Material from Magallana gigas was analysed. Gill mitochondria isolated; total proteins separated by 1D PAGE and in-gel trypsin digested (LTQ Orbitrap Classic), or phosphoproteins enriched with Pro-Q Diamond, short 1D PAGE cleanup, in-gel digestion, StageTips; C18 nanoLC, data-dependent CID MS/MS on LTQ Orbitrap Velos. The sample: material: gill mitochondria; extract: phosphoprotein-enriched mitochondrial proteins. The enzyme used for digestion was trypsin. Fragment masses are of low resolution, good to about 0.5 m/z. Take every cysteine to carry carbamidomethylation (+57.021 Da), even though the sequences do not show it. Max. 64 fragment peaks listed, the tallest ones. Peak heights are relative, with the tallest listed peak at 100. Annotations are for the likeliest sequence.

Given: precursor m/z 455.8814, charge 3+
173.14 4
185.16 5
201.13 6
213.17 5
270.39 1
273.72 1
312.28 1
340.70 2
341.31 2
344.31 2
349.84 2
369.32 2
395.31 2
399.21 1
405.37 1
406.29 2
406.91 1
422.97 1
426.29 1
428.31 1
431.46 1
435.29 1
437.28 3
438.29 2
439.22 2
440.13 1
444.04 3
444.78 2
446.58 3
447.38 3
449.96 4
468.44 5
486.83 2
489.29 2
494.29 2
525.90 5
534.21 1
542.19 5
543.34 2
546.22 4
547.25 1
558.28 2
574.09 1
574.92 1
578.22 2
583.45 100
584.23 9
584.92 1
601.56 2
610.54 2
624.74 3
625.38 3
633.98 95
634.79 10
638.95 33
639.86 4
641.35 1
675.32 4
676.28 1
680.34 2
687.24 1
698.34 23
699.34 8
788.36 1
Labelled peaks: 546.22 -> y4, 675.32 -> y5 +E, 468.44 -> y7^2+ +FL, 525.90 -> y8^2+ +D, 583.45 -> y9^2+ +D, 633.98 -> y10^2+ +T, 201.13 -> b2 +VT, 578.22 -> b5 +DDF, 173.14 -> a2, 547.25 -> y4 isotope, 676.28 -> y5 isotope
Candidate sequences:
  VTDDFLEFHDK (99%)
Molecular formula: C62H88N14O21; Monoisotopic mass: 1364.6248 Da; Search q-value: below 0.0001